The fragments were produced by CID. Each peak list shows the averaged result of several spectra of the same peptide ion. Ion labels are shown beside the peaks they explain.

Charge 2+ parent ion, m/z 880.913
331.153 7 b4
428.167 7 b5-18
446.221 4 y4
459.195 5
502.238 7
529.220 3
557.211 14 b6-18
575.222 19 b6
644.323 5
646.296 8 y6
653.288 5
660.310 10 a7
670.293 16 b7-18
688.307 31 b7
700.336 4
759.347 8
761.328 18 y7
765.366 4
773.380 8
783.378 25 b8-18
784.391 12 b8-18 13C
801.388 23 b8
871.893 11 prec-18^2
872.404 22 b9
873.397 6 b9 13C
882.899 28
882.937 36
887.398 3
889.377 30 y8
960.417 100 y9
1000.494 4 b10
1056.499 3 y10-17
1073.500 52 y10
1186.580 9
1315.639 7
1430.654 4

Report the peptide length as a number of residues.
Its length is 17 residues.

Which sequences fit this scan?
GTATDELIAQDAEDSPK
Match confidence: 0.99

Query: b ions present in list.
b4, b6, b7, b8, b9 and b10.

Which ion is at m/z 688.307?
Identity of m/z 688.307: b7 - the first 7 residues (GTATDEL), charge 1+.

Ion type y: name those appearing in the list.
y4, y6, y7, y8, y9 and y10.

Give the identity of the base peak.
m/z 960.417 represents y9, namely the last 9 residues (AQDAEDSPK), charge 1+.